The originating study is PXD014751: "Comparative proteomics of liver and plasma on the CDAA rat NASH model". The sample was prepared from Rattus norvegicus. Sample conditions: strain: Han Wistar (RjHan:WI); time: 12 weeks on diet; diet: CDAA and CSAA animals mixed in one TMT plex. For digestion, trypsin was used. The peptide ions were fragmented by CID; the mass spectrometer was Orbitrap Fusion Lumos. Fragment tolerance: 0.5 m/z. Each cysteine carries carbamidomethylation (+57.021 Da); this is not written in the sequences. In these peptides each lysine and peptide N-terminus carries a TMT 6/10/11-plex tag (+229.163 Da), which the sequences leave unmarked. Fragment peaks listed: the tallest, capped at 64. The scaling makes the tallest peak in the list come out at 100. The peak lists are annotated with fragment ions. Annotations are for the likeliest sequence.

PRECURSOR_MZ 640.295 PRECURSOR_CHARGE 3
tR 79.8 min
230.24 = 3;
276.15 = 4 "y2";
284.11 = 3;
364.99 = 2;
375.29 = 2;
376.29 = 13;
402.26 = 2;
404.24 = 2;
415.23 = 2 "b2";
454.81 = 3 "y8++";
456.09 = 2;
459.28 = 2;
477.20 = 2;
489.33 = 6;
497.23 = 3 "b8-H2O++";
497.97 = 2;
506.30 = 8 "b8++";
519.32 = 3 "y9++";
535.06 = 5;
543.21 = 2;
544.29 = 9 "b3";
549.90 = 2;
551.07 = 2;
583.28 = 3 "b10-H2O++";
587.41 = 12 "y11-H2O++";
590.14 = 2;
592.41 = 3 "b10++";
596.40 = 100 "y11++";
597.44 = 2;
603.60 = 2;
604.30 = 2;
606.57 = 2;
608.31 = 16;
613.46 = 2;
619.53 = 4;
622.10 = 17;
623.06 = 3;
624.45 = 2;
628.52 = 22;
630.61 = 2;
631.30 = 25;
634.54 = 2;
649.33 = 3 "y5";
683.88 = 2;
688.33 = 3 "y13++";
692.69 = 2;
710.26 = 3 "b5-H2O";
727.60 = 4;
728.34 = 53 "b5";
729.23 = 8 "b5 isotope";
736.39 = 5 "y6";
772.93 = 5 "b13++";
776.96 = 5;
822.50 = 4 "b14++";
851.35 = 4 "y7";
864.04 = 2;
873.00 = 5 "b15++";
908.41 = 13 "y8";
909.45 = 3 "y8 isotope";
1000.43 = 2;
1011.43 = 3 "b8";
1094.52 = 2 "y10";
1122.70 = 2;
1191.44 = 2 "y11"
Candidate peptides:
- ANEPSPGEGDSNCVTR [99%]
Mods: only the fixed ones; Formula: C73[13C]4H124N23[15N]O31S; Theoretical neutral mass: 1917.8690 Da; Bond coverage: 12 of 15; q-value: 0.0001; Protein: Ceruloplasmin (Cp, P13635); Organism: Rattus norvegicus